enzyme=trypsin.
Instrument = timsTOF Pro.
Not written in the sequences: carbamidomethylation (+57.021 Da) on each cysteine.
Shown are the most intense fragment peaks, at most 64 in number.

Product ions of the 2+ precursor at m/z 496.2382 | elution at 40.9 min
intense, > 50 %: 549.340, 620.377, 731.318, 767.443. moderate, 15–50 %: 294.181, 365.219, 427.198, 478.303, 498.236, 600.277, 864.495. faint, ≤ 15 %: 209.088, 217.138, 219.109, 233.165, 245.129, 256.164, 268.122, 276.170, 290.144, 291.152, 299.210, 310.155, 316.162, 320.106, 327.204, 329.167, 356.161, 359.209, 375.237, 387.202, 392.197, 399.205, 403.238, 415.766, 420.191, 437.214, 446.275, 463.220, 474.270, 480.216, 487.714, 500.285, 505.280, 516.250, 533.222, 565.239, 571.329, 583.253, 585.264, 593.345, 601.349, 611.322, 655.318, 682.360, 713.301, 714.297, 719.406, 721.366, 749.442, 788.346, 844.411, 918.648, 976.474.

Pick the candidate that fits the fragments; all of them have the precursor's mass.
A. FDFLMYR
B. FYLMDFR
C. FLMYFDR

Candidate C. b and y ions matched to peaks: 1 for A, 2 for B and 6 for C.

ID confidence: 0.99
Annotated peaks: 731.318 y5, 600.277 y4, 437.214 y3, 844.411 y6, 233.165 a2, 290.144 y2, 420.191 y3-NH3, 583.253 y4-NH3, 714.297 y5-NH3, 392.197 b3, 713.301 y5-H2O